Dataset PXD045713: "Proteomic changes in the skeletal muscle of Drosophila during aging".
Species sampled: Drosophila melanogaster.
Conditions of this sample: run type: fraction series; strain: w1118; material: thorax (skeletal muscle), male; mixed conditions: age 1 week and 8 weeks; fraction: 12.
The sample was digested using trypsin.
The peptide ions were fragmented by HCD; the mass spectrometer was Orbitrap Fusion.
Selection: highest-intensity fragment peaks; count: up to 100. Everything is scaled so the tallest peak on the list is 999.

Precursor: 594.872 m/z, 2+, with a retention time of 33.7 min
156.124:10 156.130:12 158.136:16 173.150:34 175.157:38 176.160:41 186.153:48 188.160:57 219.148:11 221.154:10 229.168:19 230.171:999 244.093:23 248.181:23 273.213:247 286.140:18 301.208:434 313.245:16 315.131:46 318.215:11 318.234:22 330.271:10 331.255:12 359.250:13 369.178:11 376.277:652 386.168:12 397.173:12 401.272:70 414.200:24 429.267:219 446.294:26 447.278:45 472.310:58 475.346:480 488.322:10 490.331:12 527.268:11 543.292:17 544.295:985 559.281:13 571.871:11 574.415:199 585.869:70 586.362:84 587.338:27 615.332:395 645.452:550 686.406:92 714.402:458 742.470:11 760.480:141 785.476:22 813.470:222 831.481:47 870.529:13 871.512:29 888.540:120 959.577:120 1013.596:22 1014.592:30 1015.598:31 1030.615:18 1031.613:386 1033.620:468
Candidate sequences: {"[+229.1629]-AQDAVVK[+229.1629]": 0.99}
Modifications: a TMT 6/10/11-plex tag on the N-terminus and a TMT 6/10/11-plex tag on K7
Chemical formula: C47[13C]8H95N11[15N]2O15
Explained intensity: 79%
Cleavages seen: 6 of 6
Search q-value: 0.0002
From protein: Larval serum protein 2 (Lsp2, Q24388)
Location: 518-524
Organism: Drosophila melanogaster
Order taken from the database: none
Identified fragments:
m/z 376.277: y1
m/z 475.346: y2
m/z 574.415: y3
m/z 645.452: y4
m/z 760.480: y5
m/z 888.540: y6
m/z 301.208: b1
m/z 429.267: b2
m/z 544.295: b3
m/z 615.332: b4
m/z 714.402: b5
m/z 813.470: b6
m/z 359.250: y1-NH3
m/z 742.470: y5-H2O
m/z 870.529: y6-H2O
m/z 871.512: y6-NH3
m/z 527.268: b3-NH3
m/z 273.213: a1
m/z 401.272: a2
m/z 587.338: a4
m/z 686.406: a5
m/z 785.476: a6
m/z 585.869: prec-H2O(2+)
m/z 586.362: prec-NH3(2+)
m/z 244.093: int(QD)
m/z 286.140: int(DAV)
m/z 315.131: int(QDA)
m/z 414.200: int(QDAV)
m/z 230.171: tag ion